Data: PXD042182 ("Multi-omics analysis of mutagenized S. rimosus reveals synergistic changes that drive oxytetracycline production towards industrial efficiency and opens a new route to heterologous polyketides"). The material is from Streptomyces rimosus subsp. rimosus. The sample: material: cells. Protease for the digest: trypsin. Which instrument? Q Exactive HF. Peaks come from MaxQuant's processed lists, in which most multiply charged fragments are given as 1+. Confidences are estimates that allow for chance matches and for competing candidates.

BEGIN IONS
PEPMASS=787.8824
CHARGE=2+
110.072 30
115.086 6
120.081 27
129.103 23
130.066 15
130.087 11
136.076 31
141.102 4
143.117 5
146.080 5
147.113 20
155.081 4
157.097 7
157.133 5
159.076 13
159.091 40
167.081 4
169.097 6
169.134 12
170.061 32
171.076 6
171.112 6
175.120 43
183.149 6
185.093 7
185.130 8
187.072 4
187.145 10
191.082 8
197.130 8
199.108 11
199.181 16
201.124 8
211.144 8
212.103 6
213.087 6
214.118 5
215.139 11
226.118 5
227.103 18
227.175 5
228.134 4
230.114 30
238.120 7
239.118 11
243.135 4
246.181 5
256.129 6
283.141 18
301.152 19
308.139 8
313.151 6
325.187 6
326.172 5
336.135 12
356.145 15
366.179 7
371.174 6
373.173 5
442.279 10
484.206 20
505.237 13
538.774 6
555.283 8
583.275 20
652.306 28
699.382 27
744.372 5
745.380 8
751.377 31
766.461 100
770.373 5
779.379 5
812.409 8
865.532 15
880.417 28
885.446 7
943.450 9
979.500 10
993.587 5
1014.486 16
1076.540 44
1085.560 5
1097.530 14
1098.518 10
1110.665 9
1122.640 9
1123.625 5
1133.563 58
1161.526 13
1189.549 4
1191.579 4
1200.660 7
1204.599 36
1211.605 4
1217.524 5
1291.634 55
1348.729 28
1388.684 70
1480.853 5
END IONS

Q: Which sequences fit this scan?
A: WPSAGPVEVFGSADR (prob. 99%)

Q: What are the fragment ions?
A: 120.081: imm(F), 159.091: imm(W), 175.120: y1+, 226.118: AGP internal, 238.120: PSA-H2O internal, 256.129: PSA internal, 313.151: PSAG internal, 325.187: AGPV internal, 326.172: PVE internal, 371.174: b3+, 505.237: y5+, 538.774: y10++, 652.306: y6+, 751.377: y7+, 779.379: prec-NH3++, 880.417: y8+, 1076.540: y10+, 1133.563: y11+, 1204.599: y12+, 1291.634: y13+, 1388.684: y14+

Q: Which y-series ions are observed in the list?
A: y1, y5, y6, y7, y8, y10, y11, y12, y13 and y14.

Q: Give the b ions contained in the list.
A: b3.

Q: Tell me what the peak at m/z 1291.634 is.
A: m/z 1291.634 = y13+; the last 13 residues (SAGPVEVFGSADR), charge 1+.

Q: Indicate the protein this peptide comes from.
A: Putative glutamate--cysteine ligase 2 (ybdK2, A0ABY3YVF2), residues 182 to 196.